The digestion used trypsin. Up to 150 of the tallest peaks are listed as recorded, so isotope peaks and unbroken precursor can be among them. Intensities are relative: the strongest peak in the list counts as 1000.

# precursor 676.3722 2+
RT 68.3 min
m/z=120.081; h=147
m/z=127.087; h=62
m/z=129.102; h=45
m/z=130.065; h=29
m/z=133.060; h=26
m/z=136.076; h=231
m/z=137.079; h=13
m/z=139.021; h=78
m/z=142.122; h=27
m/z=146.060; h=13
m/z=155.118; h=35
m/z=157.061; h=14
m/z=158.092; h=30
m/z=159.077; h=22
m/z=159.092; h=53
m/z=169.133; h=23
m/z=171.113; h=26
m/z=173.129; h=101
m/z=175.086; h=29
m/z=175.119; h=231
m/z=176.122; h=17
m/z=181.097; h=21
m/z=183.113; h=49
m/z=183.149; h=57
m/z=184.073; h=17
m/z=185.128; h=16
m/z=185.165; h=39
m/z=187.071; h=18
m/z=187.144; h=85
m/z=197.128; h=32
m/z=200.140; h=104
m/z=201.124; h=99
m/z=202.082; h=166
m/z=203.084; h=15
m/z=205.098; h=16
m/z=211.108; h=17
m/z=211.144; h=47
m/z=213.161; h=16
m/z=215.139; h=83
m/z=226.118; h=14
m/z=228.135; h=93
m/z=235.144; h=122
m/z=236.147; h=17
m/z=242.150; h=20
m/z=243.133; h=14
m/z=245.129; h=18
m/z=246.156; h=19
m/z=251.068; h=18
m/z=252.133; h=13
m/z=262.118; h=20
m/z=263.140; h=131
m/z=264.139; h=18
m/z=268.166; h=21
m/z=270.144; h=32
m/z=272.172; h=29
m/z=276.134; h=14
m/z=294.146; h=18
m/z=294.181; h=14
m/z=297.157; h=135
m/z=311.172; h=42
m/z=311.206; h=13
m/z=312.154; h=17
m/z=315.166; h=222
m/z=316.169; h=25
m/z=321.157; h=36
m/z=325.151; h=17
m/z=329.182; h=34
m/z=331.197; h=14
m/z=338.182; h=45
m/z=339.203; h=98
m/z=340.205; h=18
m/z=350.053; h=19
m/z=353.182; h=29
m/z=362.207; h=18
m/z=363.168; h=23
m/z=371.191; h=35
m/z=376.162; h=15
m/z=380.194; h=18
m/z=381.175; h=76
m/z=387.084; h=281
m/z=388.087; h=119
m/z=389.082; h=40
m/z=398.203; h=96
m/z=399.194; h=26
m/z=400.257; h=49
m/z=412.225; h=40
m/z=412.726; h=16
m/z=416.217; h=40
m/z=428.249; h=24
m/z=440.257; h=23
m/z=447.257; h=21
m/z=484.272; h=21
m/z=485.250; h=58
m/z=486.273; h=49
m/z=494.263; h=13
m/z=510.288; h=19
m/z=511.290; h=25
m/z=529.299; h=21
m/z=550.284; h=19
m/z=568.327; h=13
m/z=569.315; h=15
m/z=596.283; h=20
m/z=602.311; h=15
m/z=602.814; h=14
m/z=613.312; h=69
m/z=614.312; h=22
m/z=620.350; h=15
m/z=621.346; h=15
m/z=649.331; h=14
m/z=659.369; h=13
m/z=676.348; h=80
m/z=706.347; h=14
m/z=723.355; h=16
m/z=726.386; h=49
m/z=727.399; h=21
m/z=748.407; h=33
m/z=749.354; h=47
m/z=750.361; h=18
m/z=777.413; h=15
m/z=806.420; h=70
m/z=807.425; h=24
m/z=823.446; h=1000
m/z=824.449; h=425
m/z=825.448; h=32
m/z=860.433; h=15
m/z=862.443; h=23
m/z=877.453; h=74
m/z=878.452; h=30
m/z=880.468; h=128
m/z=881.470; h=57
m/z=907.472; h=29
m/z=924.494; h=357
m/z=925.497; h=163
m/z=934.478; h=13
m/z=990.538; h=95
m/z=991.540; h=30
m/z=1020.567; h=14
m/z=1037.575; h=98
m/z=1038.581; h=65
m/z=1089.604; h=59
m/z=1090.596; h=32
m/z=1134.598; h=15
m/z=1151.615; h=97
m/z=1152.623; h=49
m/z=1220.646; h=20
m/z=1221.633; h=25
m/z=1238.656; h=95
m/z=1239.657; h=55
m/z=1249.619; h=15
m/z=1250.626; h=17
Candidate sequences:
1. ISNLTPLQFYR (confidence 0.99)
Formula: C63H98N16O17 | Theoretical neutral mass: 1350.7296 Da | Intensity explained: 64% | Bond coverage: 10 of 10 | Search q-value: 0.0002 | Measured neutral mass: 1350.730 Da | Order taken from the database: none
Peak annotations:
175.119 → y1
338.182 → y2
485.250 → y3
613.312 → y4
726.386 → y5
823.446 → y6
412.225 → y6^2
924.494 → y7
1037.575 → y8
1151.615 → y9
1238.656 → y10
201.124 → b2
315.166 → b3
428.249 → b4
529.299 → b5
158.092 → y1-17
321.157 → y2-17
596.283 → y4-17
806.420 → y6-17
907.472 → y7-17
510.288 → y8-18^2
1134.598 → y9-17
1220.646 → y10-18
1221.633 → y10-17
183.113 → b2-18
297.157 → b3-18
511.290 → b5-18
173.129 → a2
400.257 → a4
183.149 → PL-28 internal
184.073 → SN-18 internal
187.144 → LT-28 internal
197.128 → LT-18 internal
200.140 → NL-28 internal
202.082 → SN internal
211.144 → PL internal
215.139 → LT internal
228.135 → NL internal
242.150 → LQ internal
276.134 → QF internal
311.172 → NLT-18 internal
329.182 → NLT internal
339.203 → PLQ internal
416.217 → SNLT internal
486.273 → PLQF internal
649.331 → PLQFY internal
120.081 → imm F
136.076 → imm Y
137.079 → imm Y iso1
176.122 → y1 iso1
203.084 → SN internal iso1
316.169 → b3 iso1
340.205 → PLQ internal iso1
412.726 → y6^2 iso1
614.312 → y4 iso1
807.425 → y6-17 iso1
824.449 → y6 iso1
825.448 → y6 iso2
925.497 → y7 iso1
1038.581 → y8 iso1
1152.623 → y9 iso1
1239.657 → y10 iso1